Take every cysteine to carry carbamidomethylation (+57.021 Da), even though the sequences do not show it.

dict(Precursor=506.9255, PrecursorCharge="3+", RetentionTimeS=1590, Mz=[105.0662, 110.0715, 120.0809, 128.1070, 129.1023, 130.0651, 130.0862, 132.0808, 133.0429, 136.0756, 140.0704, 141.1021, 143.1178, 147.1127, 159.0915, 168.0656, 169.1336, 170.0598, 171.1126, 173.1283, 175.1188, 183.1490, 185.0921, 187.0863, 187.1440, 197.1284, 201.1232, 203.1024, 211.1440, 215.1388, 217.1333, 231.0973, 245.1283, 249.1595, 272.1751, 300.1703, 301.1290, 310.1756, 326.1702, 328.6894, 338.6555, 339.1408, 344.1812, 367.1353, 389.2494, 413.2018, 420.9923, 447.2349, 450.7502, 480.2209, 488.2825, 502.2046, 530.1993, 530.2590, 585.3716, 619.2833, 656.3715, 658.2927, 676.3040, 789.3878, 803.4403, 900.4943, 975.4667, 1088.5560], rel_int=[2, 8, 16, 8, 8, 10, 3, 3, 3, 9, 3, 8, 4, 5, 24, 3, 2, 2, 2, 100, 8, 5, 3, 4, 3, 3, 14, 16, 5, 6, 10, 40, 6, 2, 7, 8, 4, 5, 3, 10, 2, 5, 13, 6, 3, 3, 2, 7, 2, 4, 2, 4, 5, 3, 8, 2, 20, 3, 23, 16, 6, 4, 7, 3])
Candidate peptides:
- SITELWLGGDHYK: 70%
- SLTEIWLGGDHYK: 30%
I/L variants: identical fragment masses.
Precursor neutral mass: 1517.755 Da
Assignments for the first candidate: 173.1283 a2 | 231.0973 internal-TE | 159.0915 imm W | 676.3040 y6 | 203.1024 internal-TE-28 | 789.3878 y7 | 201.1232 b2 | 344.1812 internal-ITE | 136.0756 imm Y | 129.1023 y1-18 | 110.0715 imm H | 300.1703 internal-LW | 272.1751 internal-LW-28 | 447.2349 y3 | 975.4667 y8 | 367.1353 internal-GGDH | 215.1388 internal-IT | 147.1127 y1 | 310.1756 y2 | 143.1178 internal-LG-28 | 301.1290 internal-HY | 197.1284 internal-IT-18 | 413.2018 b4-18 | 658.2927 y6-18 | 1088.5560 y9 | 530.2590 internal-TELW | 326.1702 internal-ITE-18 | 187.1440 internal-IT-28 | 130.0862 y1-17 | 619.2833 y5 | 338.6555 y6^2 | 171.1126 internal-LG

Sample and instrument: Protease: trypsin. Mass spectrometer: Q Exactive. Fragmentation method: HCD.